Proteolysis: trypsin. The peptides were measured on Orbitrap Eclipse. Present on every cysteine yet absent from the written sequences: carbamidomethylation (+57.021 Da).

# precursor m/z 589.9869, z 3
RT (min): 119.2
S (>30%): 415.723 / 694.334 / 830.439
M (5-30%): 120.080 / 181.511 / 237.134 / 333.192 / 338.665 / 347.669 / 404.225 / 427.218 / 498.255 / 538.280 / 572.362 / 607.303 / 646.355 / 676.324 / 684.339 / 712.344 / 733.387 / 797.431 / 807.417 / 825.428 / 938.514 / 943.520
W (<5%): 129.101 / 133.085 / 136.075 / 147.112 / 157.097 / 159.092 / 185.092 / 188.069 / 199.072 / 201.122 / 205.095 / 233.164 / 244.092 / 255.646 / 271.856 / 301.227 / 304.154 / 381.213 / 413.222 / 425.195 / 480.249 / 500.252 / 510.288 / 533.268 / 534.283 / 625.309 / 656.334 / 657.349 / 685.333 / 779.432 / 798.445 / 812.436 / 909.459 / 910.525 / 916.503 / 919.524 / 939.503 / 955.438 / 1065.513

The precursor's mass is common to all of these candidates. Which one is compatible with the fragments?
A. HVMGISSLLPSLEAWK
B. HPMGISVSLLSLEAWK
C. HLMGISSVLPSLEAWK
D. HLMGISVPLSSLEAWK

Selected: A, HVMGISSLLPSLEAWK. Count the b and y ions that match: 17 for A, 6 for B, 12 for C and 6 for D.

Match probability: 99%
Annotation:
ion	m/z
y7	830.439
y7^2+	415.723
b7-H2O	694.334
b8	825.428
b7	712.344
b8-H2O	807.417
y6	733.387
internal PSLEA	498.255
b5	538.280
a8	797.431
b9	938.514
y3	404.225
y8	943.520
b6-H2O	607.303
b7-H2O^2+	347.669
internal PSLEAW	684.339
y5	646.355
y2	333.192
internal PSLE	427.218
b2	237.134
b6-H2O^2+	304.154
y7-H2O	812.436
y1-H2O	129.101
b6	625.309
b4	425.195
y1	147.112
internal IS	201.122
y4	533.268
internal PS	185.092
internal PS-CO	157.097
W immonium	159.092
internal LEAW	500.252
a5	510.288
b8^2+	413.222